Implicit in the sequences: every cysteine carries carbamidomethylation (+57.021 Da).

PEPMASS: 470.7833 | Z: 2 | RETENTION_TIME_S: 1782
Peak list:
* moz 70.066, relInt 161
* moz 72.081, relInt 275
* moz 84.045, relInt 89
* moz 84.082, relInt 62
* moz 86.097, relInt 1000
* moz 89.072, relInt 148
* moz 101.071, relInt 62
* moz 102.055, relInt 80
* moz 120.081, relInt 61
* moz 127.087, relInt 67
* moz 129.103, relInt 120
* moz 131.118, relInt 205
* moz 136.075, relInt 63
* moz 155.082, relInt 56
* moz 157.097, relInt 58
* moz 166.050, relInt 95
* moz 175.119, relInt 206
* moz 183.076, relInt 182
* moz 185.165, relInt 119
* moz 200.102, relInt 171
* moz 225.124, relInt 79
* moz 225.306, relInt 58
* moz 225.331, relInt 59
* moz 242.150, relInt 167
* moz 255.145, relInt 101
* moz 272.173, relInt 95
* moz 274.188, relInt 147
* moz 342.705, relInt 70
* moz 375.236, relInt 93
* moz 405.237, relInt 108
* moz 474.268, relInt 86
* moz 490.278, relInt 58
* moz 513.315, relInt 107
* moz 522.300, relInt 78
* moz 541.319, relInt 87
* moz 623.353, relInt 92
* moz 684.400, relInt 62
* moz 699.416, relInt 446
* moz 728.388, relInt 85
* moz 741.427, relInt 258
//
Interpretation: IQSVLQPR
Confidence: 98%
Modifications: none
Mass error: +2.0 ppm
Matched intensity: 52%
Bonds covered: 4 of 7
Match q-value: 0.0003
Precursor neutral mass: 939.552 Da
Annotation:
70.066 Imm-P
72.081 Imm-V
84.045 Imm-Q-NH3
86.097 Imm-L/I
101.071 Imm-Q
175.119 y1
225.124 b2-NH3
242.150 b2
255.145 y2-NH3
272.173 y2
405.237 y7-H2O(2+)
513.315 y4
699.416 y6

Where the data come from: The sample was prepared from Streptomyces peucetius subsp. caesius. The protease used was trypsin. These are HCD spectra acquired on Q Exactive HF.